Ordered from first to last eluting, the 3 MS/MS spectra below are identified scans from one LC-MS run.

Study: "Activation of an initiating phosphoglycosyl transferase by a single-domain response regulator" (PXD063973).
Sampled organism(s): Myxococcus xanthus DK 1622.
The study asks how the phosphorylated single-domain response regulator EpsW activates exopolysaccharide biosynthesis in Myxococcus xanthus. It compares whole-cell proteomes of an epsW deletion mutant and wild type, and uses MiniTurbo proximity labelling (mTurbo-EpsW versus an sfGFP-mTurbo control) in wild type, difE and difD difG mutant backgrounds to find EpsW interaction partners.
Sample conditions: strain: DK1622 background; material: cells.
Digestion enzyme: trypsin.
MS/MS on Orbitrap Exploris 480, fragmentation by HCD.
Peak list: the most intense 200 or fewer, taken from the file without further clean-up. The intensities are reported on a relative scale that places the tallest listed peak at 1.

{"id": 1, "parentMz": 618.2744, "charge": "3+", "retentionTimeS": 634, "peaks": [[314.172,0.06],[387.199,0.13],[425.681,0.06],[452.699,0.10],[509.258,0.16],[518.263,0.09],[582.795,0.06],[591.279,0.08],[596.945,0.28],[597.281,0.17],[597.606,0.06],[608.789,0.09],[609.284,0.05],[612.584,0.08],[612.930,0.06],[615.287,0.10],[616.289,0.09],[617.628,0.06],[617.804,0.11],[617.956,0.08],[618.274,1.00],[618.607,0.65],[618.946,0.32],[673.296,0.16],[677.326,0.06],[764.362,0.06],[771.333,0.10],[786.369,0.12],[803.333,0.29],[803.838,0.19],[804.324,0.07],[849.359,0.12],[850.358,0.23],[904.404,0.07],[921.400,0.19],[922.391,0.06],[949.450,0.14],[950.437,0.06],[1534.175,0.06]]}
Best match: TREGNDLYHEM(ox)QDTK (probable, 90%)
Mods: oxidation on M11
Precursor error: -2.4 ppm
Precursor neutral mass: 1851.801 Da
Peak assignments: 618.274 [parent(3+)], 618.607 [parent(3+) 13C], 618.946 [parent(3+) 13C2], 803.333 [b_13(2+)], 596.945 [parent-CH4SO(3+)], 803.838 [b_13(2+) 13C], 597.281 [parent-CH4SO(3+) 13C], 673.296 [b_6], 949.450 [b_8], 387.199 [b_3], 786.369 [b_7], 452.699 [y_7(2+)], 904.404 [y_7]

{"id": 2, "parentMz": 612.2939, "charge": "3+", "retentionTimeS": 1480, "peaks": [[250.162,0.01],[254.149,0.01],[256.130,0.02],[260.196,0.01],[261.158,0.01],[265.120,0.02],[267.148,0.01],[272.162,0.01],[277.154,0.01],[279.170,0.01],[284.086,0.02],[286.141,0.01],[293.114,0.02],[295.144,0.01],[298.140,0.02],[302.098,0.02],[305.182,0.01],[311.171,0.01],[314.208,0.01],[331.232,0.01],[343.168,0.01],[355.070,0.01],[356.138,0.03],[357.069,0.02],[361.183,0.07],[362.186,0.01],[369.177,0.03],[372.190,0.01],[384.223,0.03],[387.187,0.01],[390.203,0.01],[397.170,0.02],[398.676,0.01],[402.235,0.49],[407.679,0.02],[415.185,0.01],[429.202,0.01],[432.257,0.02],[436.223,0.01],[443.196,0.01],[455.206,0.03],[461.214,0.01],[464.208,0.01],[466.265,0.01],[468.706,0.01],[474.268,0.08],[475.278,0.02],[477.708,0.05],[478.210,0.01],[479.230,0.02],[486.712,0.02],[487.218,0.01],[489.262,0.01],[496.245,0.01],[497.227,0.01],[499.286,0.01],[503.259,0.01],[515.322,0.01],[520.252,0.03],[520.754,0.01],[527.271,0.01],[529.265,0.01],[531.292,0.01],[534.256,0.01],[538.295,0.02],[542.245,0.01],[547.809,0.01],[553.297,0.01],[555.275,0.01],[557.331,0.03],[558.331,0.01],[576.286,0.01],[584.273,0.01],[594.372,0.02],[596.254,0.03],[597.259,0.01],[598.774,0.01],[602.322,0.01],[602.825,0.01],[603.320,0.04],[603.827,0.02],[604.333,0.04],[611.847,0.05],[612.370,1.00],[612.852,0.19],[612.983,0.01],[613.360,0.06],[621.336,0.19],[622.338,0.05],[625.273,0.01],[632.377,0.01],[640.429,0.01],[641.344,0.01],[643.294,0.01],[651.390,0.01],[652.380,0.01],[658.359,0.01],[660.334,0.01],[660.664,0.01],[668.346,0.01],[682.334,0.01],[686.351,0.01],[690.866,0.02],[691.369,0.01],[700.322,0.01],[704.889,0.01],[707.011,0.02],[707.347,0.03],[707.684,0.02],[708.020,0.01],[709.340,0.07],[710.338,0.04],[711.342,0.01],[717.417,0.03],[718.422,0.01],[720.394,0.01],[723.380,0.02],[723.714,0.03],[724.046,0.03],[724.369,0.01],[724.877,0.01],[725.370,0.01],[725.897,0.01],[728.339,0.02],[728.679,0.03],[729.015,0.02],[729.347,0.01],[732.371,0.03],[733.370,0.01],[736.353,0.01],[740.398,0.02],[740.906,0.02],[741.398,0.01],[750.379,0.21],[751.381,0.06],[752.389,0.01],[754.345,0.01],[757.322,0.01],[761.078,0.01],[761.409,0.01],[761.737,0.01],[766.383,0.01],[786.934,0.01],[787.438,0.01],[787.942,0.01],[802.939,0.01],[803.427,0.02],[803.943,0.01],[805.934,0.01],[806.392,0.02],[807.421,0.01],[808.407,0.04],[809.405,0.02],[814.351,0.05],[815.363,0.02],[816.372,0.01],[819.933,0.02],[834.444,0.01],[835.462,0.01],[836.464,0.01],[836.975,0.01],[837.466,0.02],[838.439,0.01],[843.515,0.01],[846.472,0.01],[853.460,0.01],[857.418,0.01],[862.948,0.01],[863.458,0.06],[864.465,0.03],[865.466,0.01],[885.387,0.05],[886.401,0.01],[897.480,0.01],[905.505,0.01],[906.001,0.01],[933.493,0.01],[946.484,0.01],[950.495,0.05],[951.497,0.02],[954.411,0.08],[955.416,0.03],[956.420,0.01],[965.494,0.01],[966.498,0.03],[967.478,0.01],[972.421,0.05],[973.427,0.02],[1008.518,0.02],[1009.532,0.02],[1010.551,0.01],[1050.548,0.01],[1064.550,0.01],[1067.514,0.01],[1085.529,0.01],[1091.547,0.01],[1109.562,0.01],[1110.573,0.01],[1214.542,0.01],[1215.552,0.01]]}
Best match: MSHVSTGGGASLEFLEGR (confident, 99%)
Mods: none
Precursor error: -4.4 ppm
Precursor neutral mass: 1833.860 Da
Peak assignments: 750.379 [y_6], 621.336 [y_5], 954.411 [b_11-H2O], 474.268 [y_4], 361.183 [y_3], 863.458 [y_7], 751.381 [y_6 13C], 814.351 [b_9], 885.387 [b_10], 972.421 [b_11], 950.495 [y_8], 477.708 [b_11-H2O(2+)], 622.338 [y_5 13C], 603.320 [y_5-H2O], 455.206 [b_4], 955.416 [b_11-H2O 13C], 864.465 [y_7 13C], 356.138 [b_3], 732.371 [y_6-H2O], 973.427 [b_11 13C], 951.497 [y_8 13C], 486.712 [b_11(2+)], 407.679 [b_9(2+)], 757.322 [b_8], 1214.542 [b_13], 478.210 [b_11-H2O(2+) 13C], 542.245 [b_5], 865.466 [y_7 13C2], 254.149 [ASL-H2O internal], 534.256 [b_12-H2O(2+)], 311.171 [y_5(2+)], 343.168 [y_3-H2O], 733.370 [y_6-H2O 13C], 487.218 [b_11(2+) 13C], 1215.552 [b_13 13C], 625.273 [b_6-H2O], 362.186 [y_3 13C], 643.294 [b_6], 443.196 [b_10(2+)], 398.676 [b_9-H2O(2+)], 598.774 [b_13-H2O(2+)], 752.389 [y_6 13C2], 390.203 [LEF internal], 272.162 [ASL internal], 956.420 [b_11-H2O 13C2], 372.190 [LEF-H2O internal], 682.334 [y_14-NH3(2+)]
Probably mixed in: YLTEEHVGRPVVVMNYPEAIK [z=4] - 260.196 [y_2], 277.154 [b_2], 331.232 [y_3], 557.331 [y_5], 720.394 [y_6], 1064.550 [y_9]

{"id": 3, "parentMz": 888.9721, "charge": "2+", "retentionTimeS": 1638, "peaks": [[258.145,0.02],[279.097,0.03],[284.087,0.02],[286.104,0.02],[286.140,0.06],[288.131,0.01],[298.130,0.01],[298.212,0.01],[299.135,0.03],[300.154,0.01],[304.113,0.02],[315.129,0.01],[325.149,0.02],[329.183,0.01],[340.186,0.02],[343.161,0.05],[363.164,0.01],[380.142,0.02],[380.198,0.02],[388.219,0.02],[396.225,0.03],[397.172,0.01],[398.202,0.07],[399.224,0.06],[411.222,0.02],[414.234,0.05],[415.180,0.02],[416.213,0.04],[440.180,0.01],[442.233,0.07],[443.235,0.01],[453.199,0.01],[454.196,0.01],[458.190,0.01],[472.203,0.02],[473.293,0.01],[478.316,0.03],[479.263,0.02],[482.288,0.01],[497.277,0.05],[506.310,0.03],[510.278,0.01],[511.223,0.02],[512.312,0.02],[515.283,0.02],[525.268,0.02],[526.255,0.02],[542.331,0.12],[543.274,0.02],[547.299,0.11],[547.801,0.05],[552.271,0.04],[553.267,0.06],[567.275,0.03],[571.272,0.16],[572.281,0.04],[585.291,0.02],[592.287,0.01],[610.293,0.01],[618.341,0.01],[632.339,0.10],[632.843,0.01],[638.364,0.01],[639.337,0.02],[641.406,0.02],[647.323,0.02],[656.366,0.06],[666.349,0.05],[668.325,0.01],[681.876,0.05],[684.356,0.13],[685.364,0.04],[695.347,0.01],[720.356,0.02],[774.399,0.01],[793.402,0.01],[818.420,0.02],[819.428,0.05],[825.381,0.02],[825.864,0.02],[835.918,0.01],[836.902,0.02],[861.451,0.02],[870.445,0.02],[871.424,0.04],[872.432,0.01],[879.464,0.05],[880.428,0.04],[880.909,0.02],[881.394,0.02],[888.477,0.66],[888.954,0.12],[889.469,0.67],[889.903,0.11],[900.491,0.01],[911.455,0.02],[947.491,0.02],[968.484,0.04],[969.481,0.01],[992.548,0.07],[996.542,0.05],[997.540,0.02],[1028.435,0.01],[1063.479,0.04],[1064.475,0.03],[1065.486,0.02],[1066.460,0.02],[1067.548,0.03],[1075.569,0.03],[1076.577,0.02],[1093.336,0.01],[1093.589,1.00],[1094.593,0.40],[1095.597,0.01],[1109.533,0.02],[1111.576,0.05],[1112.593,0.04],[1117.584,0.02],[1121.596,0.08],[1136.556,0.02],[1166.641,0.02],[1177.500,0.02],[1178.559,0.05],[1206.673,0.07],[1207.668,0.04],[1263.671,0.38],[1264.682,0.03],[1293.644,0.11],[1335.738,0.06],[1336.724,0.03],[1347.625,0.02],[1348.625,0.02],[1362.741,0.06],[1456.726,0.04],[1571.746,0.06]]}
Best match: GDLGVEIPPEEVPAVQK (confident, 99%)
Mods: none
Precursor error: -0.5 ppm
Precursor neutral mass: 1775.930 Da
Peak assignments: 1093.589 [y_10], 1094.593 [y_10 13C], 571.272 [b_6], 684.356 [b_7], 542.331 [y_5], 547.299 [y_10(2+)], 1206.673 [y_11], 442.233 [b_5], 399.224 [LGVE internal], 286.140 [b_3], 553.267 [b_6-H2O], 656.366 [a_7], 547.801 [y_10(2+) 13C], 343.161 [b_4], 996.542 [y_9], 414.234 [a_5], 666.349 [b_7-H2O], 552.271 [PPEEV internal], 685.364 [b_7 13C], 1207.668 [y_11 13C], 572.281 [b_6 13C], 396.225 [PAVQ internal], 1075.569 [y_10-H2O], 997.540 [y_9 13C], 258.145 [a_3], 1076.577 [y_10-H2O 13C], 641.406 [y_6], 340.186 [EIP internal], 325.149 [b_4-H2O], 1136.556 [b_11], 443.235 [b_5 13C], 1095.597 [y_10 13C2], 453.199 [PPEE internal]